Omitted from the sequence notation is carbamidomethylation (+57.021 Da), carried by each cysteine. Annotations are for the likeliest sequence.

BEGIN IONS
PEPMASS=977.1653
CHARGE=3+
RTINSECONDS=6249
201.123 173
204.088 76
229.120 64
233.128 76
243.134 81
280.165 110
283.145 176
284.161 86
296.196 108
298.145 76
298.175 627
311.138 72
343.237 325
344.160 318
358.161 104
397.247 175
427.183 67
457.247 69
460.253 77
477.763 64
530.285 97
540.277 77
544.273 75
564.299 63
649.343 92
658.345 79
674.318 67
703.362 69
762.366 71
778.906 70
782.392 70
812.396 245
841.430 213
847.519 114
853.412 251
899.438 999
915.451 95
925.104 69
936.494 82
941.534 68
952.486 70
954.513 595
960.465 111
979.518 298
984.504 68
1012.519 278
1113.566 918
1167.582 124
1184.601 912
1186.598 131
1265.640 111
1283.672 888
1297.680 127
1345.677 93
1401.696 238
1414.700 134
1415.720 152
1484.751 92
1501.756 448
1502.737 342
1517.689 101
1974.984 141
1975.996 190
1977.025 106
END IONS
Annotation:
y4: 460.253
y7 +SQH: 812.396
y8 +S: 899.438
y9 +I: 1012.519
y10 +T: 1113.566
y11 +A: 1184.601
y12 +V: 1283.672
y13 +M: 1414.700
y14 +S: 1501.756
y18: 1975.996
b3 +TPV: 298.175
b4 +V: 397.247
b8: 841.430
b9 +L: 954.513
y11-17: 1167.582
y12-18: 1265.640
b3-18: 280.165
b9-18: 936.494
b12-18: 1297.680
internal SL: 201.123
internal DL: 229.120
internal LE: 243.134
internal PVV: 296.196
internal LED: 358.161
Top candidate: TPVVSLEDLPYTISMVATISSQHGIDR (highly likely, 90%)
Elemental formula: C128H209N33O43S
Matched intensity: 62%
Bonds covered: 13 of 26
Measured neutral mass: 2928.474 Da
Order taken from the database: T1-V3, S5-D8, P10-I13, S21-H23, G24-R27

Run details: The sample material stems from Ovis aries. Enzyme used for proteolysis: trypsin. Data acquired on Q Exactive.